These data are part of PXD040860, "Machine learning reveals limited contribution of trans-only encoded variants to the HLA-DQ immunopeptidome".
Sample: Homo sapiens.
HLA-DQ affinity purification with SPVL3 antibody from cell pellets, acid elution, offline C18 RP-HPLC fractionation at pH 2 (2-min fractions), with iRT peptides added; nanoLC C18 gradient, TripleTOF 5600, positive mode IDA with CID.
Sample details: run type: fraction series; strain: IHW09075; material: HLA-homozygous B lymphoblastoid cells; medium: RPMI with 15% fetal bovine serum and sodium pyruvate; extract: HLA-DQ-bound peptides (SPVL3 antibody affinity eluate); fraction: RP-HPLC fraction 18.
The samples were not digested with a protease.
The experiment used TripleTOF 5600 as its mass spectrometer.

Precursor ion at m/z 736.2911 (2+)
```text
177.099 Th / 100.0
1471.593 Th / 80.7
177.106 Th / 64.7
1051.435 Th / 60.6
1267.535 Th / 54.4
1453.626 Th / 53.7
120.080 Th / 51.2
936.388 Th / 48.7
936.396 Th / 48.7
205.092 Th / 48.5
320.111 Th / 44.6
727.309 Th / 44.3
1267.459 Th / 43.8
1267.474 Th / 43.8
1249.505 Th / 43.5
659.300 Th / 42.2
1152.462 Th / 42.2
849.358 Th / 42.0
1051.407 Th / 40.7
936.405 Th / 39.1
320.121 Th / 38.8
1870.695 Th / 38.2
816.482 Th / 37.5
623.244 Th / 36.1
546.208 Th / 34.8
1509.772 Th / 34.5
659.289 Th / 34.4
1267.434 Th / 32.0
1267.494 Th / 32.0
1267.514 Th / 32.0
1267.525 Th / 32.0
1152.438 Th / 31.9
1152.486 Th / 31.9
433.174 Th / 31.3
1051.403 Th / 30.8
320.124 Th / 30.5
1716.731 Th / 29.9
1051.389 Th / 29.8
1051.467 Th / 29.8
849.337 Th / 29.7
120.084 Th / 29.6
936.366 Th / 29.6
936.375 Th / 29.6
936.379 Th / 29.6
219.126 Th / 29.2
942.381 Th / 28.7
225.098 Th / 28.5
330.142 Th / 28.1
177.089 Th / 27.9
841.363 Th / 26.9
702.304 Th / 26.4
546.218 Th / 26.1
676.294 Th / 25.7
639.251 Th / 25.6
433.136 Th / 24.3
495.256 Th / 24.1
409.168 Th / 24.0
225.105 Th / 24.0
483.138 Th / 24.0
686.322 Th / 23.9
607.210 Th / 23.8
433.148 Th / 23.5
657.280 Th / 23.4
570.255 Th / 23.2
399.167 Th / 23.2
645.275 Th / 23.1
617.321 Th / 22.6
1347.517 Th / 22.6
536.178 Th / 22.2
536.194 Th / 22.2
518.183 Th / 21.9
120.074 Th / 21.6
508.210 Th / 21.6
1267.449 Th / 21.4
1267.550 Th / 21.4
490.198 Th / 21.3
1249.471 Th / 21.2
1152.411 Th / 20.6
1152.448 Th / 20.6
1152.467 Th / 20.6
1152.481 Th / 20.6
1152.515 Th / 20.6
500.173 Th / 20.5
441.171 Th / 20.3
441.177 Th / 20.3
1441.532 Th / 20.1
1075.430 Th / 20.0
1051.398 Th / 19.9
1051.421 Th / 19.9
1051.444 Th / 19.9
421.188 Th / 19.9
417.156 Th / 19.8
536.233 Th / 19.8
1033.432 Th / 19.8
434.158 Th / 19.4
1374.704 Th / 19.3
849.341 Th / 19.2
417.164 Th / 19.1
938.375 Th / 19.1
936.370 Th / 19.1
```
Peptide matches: {"GFDTDSSCLESHSS": "almost certain"}
Chemical formula: C58H86N16O27S; Error: +7.3 ppm; From protein: Interferon gamma receptor 1 (IFNGR1, P15260); Protein's organism: Homo sapiens; Observed mass: 1470.568 Da
Fragment ions: 177.099 is a2, 120.080 is imm. F, 1267.474 is y12, 659.300 is y6, 433.174 is internal SCLE, 320.124 is b3, 936.375 is y9, 330.142 is y3, 546.218 is y5, 399.167 is y4-H2O, 536.194 is b5, 518.183 is b5-H2O, 508.210 is a5, 1249.471 is y12-H2O, 1152.448 is y11, 441.171 is internal ESHS, 1051.398 is y10, 849.341 is y8